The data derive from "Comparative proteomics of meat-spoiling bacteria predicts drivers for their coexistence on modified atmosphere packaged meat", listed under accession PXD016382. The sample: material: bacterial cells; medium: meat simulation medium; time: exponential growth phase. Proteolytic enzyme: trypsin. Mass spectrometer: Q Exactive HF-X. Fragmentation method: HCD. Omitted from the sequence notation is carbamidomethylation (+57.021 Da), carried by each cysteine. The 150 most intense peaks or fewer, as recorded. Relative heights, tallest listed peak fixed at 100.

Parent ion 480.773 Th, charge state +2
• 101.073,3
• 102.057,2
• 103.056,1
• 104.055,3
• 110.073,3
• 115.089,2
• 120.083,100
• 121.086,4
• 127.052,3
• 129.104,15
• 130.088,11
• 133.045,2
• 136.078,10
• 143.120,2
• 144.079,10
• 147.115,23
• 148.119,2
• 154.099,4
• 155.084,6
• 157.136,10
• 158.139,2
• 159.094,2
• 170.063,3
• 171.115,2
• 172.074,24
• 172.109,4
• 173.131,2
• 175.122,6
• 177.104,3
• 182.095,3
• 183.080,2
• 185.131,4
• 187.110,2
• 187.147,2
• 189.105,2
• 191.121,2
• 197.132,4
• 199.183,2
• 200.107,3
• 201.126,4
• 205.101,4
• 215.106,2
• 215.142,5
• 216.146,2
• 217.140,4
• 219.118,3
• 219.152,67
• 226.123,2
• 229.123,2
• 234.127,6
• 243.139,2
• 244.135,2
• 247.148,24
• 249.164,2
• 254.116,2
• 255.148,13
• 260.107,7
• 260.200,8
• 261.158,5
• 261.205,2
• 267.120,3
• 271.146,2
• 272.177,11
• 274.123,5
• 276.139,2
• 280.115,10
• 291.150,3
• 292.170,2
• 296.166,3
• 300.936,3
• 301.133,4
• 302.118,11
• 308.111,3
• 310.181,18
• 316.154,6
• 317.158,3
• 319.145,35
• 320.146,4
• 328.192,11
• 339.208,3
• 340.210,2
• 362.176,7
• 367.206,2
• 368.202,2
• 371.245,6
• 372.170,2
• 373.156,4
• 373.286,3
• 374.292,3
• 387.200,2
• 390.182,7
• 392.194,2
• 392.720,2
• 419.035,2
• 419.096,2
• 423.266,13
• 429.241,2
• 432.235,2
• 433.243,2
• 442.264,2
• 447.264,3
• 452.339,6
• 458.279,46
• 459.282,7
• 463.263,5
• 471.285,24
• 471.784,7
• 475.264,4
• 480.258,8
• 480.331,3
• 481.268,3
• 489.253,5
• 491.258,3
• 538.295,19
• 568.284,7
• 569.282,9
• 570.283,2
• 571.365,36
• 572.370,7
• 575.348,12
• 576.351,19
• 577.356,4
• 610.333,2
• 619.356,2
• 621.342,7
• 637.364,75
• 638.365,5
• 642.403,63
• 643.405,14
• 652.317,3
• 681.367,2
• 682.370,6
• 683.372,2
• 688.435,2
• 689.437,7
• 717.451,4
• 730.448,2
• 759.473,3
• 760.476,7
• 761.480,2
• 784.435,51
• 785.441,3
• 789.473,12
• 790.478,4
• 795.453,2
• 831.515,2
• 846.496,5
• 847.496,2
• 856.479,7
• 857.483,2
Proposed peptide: NGFAISVPR
Estimated confidence: 99%
Modified residues: none | Elemental formula: C43H69N13O12 | Share of listed intensity explained: 37% | Protein match: Pyruvate dehydrogenase E1 component subunit alpha (pdhA, A0A1D2LH44) | Location: 205-213 | Neutral mass: 959.531 Da | Residues the ladder does not order: none
Fragment ions:
- Imm-F, 120.083
- Imm-F 13C, 121.086
- a2+, 144.079
- b2+, 172.074
- y1+, 175.122
- y2-NH3+, 255.148
- y2+, 272.177
- internal-GFA, 276.139
- a3+, 291.150
- b3-H2O+, 301.133
- b3-NH3+, 302.118
- b3+, 319.145
- b3+ 13C, 320.146
- y3+, 371.245
- b4-H2O+, 372.170
- b4-NH3+, 373.156
- b4+, 390.182
- y4+, 458.279
- y4+ 13C, 459.282
- y5+, 571.365
- y5+ 13C, 572.370
- y6+, 642.403
- y6+ 13C, 643.405
- y7+, 789.473
- y7+ 13C, 790.478
- y8+, 846.496
- y8+ 13C, 847.496